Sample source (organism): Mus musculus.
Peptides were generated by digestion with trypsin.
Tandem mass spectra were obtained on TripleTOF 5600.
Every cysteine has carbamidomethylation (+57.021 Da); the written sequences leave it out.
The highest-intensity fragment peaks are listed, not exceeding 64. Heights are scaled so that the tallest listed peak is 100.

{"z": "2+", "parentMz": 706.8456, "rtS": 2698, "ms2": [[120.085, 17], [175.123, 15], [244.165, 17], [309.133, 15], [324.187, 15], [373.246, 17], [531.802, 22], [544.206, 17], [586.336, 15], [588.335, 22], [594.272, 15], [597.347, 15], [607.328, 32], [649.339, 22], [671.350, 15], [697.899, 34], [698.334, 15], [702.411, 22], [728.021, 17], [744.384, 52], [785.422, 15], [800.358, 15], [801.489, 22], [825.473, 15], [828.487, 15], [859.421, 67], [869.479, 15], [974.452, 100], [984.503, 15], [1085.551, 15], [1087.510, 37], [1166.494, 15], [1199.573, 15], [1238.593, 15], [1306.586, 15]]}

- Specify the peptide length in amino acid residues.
  Its length is 12 residues.

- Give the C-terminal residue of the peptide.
  Arginine [R].

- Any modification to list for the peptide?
  No, none.

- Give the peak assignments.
  175.123 y(1)
607.328 y(5)
744.384 y(6)
859.421 y(7)
974.452 y(8)
1087.510 y(9)
649.339 y(11)^2+
1238.593 b(11)
698.334 parent-17^2+
120.085 Imm-F

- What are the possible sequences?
  DPLLDDHGDFIR
Confidence: confident, 99%
Close rivals: none in contention